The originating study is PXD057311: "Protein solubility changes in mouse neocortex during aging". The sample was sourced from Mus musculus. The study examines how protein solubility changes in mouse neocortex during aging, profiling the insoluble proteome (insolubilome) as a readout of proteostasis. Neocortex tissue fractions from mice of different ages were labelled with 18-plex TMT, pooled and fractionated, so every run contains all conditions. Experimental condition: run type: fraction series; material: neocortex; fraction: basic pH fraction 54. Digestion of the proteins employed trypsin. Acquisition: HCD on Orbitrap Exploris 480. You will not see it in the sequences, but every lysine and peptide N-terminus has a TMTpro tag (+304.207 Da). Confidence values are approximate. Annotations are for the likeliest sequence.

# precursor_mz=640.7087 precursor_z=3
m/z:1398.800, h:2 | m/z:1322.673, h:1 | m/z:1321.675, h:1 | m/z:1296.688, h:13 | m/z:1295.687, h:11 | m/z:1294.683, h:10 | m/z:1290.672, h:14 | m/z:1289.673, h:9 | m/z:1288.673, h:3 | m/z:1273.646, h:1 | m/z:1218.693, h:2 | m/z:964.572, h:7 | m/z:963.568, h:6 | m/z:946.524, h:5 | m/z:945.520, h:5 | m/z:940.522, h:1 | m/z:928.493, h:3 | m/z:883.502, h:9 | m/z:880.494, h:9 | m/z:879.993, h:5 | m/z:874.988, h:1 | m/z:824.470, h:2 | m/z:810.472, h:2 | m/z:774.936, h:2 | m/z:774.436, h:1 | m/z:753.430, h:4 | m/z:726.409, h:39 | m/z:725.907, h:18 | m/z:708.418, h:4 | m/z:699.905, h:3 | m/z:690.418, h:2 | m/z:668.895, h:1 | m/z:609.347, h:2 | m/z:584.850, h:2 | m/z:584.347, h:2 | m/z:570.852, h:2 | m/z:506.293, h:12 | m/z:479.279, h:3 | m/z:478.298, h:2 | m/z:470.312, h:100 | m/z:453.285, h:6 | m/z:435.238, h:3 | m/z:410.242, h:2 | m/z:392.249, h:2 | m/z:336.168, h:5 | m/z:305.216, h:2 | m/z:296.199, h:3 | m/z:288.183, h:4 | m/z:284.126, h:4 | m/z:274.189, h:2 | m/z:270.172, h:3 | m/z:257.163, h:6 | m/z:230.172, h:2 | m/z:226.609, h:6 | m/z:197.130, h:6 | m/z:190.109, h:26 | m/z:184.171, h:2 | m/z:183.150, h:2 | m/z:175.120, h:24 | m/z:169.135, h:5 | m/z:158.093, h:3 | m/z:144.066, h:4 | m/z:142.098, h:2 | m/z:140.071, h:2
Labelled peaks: 158.093 = y1-NH3, 169.135 = int(PV-CO), 175.120 = y1, 197.130 = int(PV), 257.163 = y2-NH3, 274.189 = y2, 284.126 = int(PAD), 296.199 = int(PVV), 305.216 = intact tag, 392.249 = b1, 453.285 = y4-NH3, 470.312 = y4, 478.298 = a2, 479.279 = b6++, 506.293 = b2, 584.347 = b8++, 584.850 = b8++ iso1, 725.907 = b11++, 753.430 = y7, 774.436 = b12++, 774.936 = b12++ iso1, 940.522 = b6-NH3, 963.568 = y9, 964.572 = y9 iso1
ID: SNPPTRPLPADPVVR - almost certain, 99%
Modifications: only the fixed ones
Explained intensity: 50%
Precursor neutral mass: 1919.104 Da
Residues whose order the peaks leave open: P3-R6, P7-L8, P9-D11